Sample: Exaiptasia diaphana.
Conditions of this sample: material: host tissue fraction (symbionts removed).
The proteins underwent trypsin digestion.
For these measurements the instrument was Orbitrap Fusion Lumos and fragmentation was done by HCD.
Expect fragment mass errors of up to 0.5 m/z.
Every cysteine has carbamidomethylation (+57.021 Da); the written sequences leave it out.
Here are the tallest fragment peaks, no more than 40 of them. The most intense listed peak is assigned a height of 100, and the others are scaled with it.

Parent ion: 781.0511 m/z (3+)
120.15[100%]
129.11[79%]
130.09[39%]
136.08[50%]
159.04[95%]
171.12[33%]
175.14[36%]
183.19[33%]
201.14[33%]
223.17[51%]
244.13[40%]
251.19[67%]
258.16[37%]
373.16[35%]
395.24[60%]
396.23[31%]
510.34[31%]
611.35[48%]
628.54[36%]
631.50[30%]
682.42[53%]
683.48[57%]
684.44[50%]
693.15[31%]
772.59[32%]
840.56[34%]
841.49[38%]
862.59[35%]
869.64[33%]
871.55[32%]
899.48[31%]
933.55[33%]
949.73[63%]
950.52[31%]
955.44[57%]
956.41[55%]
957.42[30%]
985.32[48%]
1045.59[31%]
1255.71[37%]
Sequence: GEWAGVELDEPLGKNDGAVAGTR
Reliability: 0.90
Modified residues: none | Matched intensity: 27% | Bonds covered: 8 of 22 | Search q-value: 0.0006 | Taxon: Exaiptasia diaphana | Neutral mass: 2340.131 Da | Residues the ladder does not order: G1-W3, G5-V6, E7-D9, P11-L12, G13-D16, G17-T22
Fragment ions:
159.04 Imm-W
175.14 y1
373.16 b3
628.54 y13(2+)
631.50 y7
693.15 y14(2+)
871.55 y17(2+)
949.73 y19(2+)
985.32 y20(2+)
1045.59 y11
1255.71 y13